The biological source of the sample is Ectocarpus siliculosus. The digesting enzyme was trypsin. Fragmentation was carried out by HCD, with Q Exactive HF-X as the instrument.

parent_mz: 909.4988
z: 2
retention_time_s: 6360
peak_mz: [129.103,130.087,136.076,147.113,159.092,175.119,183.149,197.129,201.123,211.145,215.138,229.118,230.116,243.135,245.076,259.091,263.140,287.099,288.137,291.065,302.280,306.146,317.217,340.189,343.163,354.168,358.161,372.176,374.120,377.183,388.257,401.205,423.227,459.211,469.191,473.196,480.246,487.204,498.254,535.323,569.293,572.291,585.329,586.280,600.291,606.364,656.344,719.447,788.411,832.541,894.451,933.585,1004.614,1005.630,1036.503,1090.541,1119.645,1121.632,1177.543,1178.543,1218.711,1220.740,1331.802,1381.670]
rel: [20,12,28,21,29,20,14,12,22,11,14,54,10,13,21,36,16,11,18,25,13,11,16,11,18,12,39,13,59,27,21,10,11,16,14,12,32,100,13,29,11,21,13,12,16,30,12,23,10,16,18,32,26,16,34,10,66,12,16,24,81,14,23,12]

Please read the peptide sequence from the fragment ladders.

The neutral mass calculated from the precursor m/z 909.4988 and charge 2+ is 1816.983 Da.

y ladder, read from the C-terminal end, beginning with water plus a proton (19.018):
y1 147.113: +128.095 = K
y3 317.217: +170.104 = a gap that fits A + V, or G + L/I (order open)
y4 388.257: +71.040 = A
y5 535.323: +147.066 = F
y6 606.364: +71.041 = A
y7 719.447: +113.083 = L/I
y8 832.541: +113.094 = L/I
y9 933.585: +101.044 = T
y10 1004.614: +71.029 = A
y11 1119.645: +115.031 = D
y12 1218.711: +99.066 = V
y13 1331.802: +113.091 = L/I
Remaining mass between the last y ion and MH+: 486.19 = an unresolved gap

Reading from the N-terminal end, the b series starts at a proton (1.007):
b2 229.118: +228.111 = a gap that fits D + L/I, or E + V, or M + P (order open)
b3 358.161: +129.043 = E
b4 487.204: +129.043 = E
b5 600.291: +113.087 = L/I

Together the steps give [gap 228.111]EELVDATLLAFA[gap 170.104]K, with each open stretch written as its mass. Mass does not tell L from I, so L stands for either.

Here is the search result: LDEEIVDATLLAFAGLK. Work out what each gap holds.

228.111 = LD (calculated 228.111)
170.104 = GL (calculated 170.106)
Its calculated mass is 1816.982 Da, and the precursor gives 1816.983.

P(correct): 0.99
Peak labels:
129.10 y1-18
130.09 y1-17
147.11 y1
197.13 int TL-18
201.12 a2
215.14 int TL
229.12 b2
243.14 int EI
245.08 int DE
259.09 int EE
317.22 y3
354.17 int EEI-18
358.16 b3
372.18 int EEI
374.12 int DEE
388.26 y4
401.21 int DATL
459.21 a4
469.19 b4-18
487.20 b4
535.32 y5
572.29 a5
600.29 b5
606.36 y6
719.45 y7
832.54 y8
933.59 y9
1004.61 y10
1119.65 y11
1218.71 y12
1331.80 y13